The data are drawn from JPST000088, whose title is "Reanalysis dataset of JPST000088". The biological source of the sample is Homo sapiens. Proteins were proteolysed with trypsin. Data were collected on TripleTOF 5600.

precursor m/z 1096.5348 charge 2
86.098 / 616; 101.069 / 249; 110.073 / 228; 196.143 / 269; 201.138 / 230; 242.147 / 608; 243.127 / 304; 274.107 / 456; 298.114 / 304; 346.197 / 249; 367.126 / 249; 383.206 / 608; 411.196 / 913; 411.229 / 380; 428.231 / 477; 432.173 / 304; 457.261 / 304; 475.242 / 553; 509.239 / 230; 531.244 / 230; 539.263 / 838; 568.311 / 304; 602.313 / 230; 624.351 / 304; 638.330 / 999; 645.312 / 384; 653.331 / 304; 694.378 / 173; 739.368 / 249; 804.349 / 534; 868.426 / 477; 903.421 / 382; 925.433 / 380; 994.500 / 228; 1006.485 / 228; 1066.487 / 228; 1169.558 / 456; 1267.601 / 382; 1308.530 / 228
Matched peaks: 475.242 -> y4; 868.426 -> y7; 1267.601 -> y10; 298.114 -> b2; 411.196 -> b3; 539.263 -> b4; 739.368 -> b6; 925.433 -> b8; 1006.485 -> b9-H2O; 1169.558 -> b10-H2O; 383.206 -> a3; 242.147 -> IQ internal; 86.098 -> L/I immonium; 101.069 -> Q immonium; 110.073 -> H immonium
Rank 1: [Gln->pyro-Glu]-QWIQISDAVYHMVYEQAK
Probability correct: 0.90
Chemical formula: C101H146N24O29S
Monoisotopic mass: 2191.0408 Da
Bonds covered: 7 of 17
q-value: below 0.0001
Protein's organism: Homo sapiens
Neutral mass: 2191.055 Da
Residues the ladder does not order: Q1-W2, I5-S6, D7-A8, V9-H11, M12-Y14, E15-K18